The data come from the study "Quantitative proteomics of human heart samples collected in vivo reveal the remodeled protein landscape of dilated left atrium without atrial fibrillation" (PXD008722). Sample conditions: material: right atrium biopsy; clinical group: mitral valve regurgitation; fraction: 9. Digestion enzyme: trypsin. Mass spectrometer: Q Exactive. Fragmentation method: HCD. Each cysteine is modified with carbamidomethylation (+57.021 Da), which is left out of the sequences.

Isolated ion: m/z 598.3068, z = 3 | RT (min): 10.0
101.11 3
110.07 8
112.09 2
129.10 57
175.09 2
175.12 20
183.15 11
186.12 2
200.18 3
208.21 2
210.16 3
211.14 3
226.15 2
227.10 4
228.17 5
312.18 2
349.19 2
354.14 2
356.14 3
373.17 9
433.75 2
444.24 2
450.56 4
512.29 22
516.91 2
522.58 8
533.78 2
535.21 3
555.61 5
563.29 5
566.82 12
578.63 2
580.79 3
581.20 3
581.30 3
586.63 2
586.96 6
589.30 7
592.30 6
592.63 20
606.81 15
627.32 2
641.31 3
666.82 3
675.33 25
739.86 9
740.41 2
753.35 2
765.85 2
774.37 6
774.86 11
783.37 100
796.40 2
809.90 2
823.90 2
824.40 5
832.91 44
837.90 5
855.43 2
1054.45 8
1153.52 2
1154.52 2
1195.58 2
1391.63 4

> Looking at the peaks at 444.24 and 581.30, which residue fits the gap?
The gap amounts to 137.06; the matching residue is histidine (H) at residue mass 137.06.

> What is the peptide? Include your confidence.
KVSEHSGGRDLDSLHR (confidence 99%)

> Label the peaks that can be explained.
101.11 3 a(1)
110.07 8 imm. H
112.09 2 imm. R-NH3
129.10 57 none
175.09 2 none
175.12 20 y(1)
183.15 11 none
186.12 2 none
200.18 3 a(2)
208.21 2 none
210.16 3 b(2)-H2O
211.14 3 b(2)-NH3
226.15 2 none
227.10 4 none
228.17 5 b(2)
312.18 2 y(2)
349.19 2 none
354.14 2 int. SEH
356.14 3 none
373.17 9 none
433.75 2 none
444.24 2 b(4)
450.56 4 none
512.29 22 y(4)
516.91 2 none
522.58 8 y(14)³⁺
533.78 2 none
535.21 3 none
555.61 5 y(15)³⁺
563.29 5 y(10)²⁺
566.82 12 none
578.63 2 none
580.79 3 none
581.20 3 none
581.30 3 b(5)
586.63 2 none
586.96 6 none
589.30 7 none
592.30 6 precursor-H2O³⁺
592.63 20 precursor-NH3³⁺
606.81 15 y(11)²⁺
627.32 2 y(5)
641.31 3 b(12)²⁺
666.82 3 y(12)-NH3²⁺
675.33 25 y(12)²⁺
739.86 9 y(13)²⁺
740.41 2 y(6)
753.35 2 none
765.85 2 none
774.37 6 y(14)-H2O²⁺
774.86 11 y(14)-NH3²⁺
783.37 100 y(14)²⁺
796.40 2 none
809.90 2 b(15)²⁺
823.90 2 y(15)-H2O²⁺
824.40 5 y(15)-NH3²⁺
832.91 44 y(15)²⁺
837.90 5 none
855.43 2 y(7)
1054.45 8 none
1153.52 2 none
1154.52 2 none
1195.58 2 y(11)-NH3
1391.63 4 none